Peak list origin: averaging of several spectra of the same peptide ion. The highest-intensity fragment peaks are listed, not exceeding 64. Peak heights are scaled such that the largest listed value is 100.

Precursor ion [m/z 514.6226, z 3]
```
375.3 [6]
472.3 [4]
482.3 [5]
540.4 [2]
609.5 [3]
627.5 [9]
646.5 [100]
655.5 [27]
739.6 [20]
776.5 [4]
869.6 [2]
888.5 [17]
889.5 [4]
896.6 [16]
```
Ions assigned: 375.3 y3 +VEK; 646.5 y6 +PSS; 888.5 y8 +LE; 896.6 b8; 739.6 a7; 889.5 y8 iso1
Leading candidate: RVTSPLLEPSSVEK, good
PTMs: none
Monoisotopic mass: 1540.8461 Da
Intensity explained: 75%
Stretches of unproven order: R1-L6, L7-E8, P9-S11, V12-K14

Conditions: The biological source of the sample is Zea mays. Acquired with HCD fragmentation. The fragment scans are low resolution (about ±0.5 m/z).